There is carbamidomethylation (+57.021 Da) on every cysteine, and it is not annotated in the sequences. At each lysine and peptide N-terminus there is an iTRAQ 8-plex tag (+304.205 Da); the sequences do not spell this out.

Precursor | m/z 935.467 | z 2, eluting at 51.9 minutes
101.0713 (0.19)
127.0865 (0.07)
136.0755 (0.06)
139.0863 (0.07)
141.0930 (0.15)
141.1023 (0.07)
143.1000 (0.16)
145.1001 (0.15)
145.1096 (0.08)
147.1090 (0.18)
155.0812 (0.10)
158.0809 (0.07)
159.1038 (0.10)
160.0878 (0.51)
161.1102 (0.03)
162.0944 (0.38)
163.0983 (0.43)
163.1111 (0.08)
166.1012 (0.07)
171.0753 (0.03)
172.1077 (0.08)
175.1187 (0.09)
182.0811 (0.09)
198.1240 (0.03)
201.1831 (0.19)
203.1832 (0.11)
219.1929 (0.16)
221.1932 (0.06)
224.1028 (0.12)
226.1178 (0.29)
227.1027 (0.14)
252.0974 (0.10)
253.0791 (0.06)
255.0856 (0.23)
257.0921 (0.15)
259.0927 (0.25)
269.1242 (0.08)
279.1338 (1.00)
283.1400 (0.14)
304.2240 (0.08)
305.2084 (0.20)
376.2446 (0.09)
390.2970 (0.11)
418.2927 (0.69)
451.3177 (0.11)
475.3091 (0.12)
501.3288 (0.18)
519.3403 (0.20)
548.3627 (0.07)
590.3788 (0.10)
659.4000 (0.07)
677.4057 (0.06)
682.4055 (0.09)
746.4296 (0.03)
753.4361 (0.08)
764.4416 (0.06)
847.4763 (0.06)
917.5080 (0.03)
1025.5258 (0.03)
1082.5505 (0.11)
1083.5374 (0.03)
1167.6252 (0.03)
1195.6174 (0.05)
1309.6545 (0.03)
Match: LTASSTCGLNGPQPY [secure]
Modified residues: only the fixed ones; Formula: C73[13C]7H128N21[15N]O27S; Calculated mass: 1868.9245 Da; Intensity explained: 40%; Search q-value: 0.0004; Precursor neutral mass: 1868.919 Da
Interpreted peaks:
101.0713 (0.19) immonium Q
127.0865 (0.07) ?
136.0755 (0.06) immonium Y
139.0863 (0.07) ?
141.0930 (0.15) ?
141.1023 (0.07) ?
143.1000 (0.16) ?
145.1001 (0.15) ?
145.1096 (0.08) ?
147.1090 (0.18) ?
155.0812 (0.10) ?
158.0809 (0.07) ?
159.1038 (0.10) ?
160.0878 (0.51) ?
161.1102 (0.03) ?
162.0944 (0.38) ?
163.0983 (0.43) ?
163.1111 (0.08) ?
166.1012 (0.07) ?
171.0753 (0.03) ?
172.1077 (0.08) ?
175.1187 (0.09) ?
182.0811 (0.09) y1
198.1240 (0.03) ?
201.1831 (0.19) ?
203.1832 (0.11) ?
219.1929 (0.16) ?
221.1932 (0.06) ?
224.1028 (0.12) ?
226.1178 (0.29) ?
227.1027 (0.14) ?
252.0974 (0.10) ?
253.0791 (0.06) ?
255.0856 (0.23) ?
257.0921 (0.15) ?
259.0927 (0.25) ?
269.1242 (0.08) int(NGP)
279.1338 (1.00) y2
283.1400 (0.14) int(GPQ)
304.2240 (0.08) ?
305.2084 (0.20) tag ion
376.2446 (0.09) ?
390.2970 (0.11) a1
418.2927 (0.69) b1
451.3177 (0.11) ?
475.3091 (0.12) ?
501.3288 (0.18) b2-18
519.3403 (0.20) b2
548.3627 (0.07) ?
590.3788 (0.10) b3
659.4000 (0.07) b4-18
677.4057 (0.06) b4
682.4055 (0.09) ?
746.4296 (0.03) b5-18
753.4361 (0.08) ?
764.4416 (0.06) b5
847.4763 (0.06) b6-18
917.5080 (0.03) ?
1025.5258 (0.03) b7
1082.5505 (0.11) b8
1083.5374 (0.03) ?
1167.6252 (0.03) a9
1195.6174 (0.05) b9
1309.6545 (0.03) b10

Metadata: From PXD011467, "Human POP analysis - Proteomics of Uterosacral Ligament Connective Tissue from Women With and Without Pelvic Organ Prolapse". Species sampled: Homo sapiens. The proteins had been digested by trypsin. The data come from Q Exactive.